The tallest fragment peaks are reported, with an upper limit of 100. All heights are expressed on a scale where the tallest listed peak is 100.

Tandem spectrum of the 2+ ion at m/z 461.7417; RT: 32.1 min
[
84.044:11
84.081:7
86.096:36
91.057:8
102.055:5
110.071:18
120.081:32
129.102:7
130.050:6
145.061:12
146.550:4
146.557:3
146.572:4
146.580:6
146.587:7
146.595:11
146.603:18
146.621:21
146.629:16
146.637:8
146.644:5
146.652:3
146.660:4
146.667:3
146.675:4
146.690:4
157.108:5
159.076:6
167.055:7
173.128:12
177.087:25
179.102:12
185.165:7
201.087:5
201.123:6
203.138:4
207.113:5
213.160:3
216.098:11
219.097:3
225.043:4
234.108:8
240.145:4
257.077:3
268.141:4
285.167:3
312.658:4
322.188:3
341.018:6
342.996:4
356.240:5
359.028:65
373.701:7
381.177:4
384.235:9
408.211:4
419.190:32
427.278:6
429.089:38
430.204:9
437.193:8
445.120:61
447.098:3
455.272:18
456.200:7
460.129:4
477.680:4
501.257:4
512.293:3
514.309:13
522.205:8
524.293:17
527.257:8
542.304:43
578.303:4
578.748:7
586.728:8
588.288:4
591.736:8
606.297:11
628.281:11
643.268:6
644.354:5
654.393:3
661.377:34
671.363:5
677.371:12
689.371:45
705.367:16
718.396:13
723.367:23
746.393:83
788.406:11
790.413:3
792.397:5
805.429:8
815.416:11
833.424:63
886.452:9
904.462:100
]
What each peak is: y2 +SA 177.087, y3 +G 234.108, y4 +F 381.177, b2 +RQ 285.167, b3 +V 384.235, b4 +A 455.272, b5 +S 542.304, b6 +F 689.371, b7 +G 746.393, b7^2 373.701, b8 +S 833.424, y2-H2O 159.076, y3-H2O 216.098, b2-NH3 268.141, b5-H2O 524.293, b6-H2O 671.363, b8-H2O 815.416, b8-H2O^2 408.211, a3 356.240, a4 427.278, a5 514.309, a6 661.377, a7 718.396, a8 805.429, imm Q-NH3 84.044, imm F 120.081
What it could be:
#1 RQVASFGSA (prob. 99%)
Matched intensity: 37% | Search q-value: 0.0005 | From protein: Protein mono-ADP-ribosyltransferase PARP4 (PARP4, Q9UKK3) | Species: Homo sapiens

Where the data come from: The sample comes from Homo sapiens. Recorded for this sample: run type: fraction series; strain: SK-N-MC expressing HLA-A*02:01; material: cells; health: Ewing sarcoma; treatment: untreated; extract: HLA class I peptides (bb7.2 immunoprecipitation); fraction: 2. A protease was not used on the sample before the peptides were measured. Spectrometer: Orbitrap Fusion.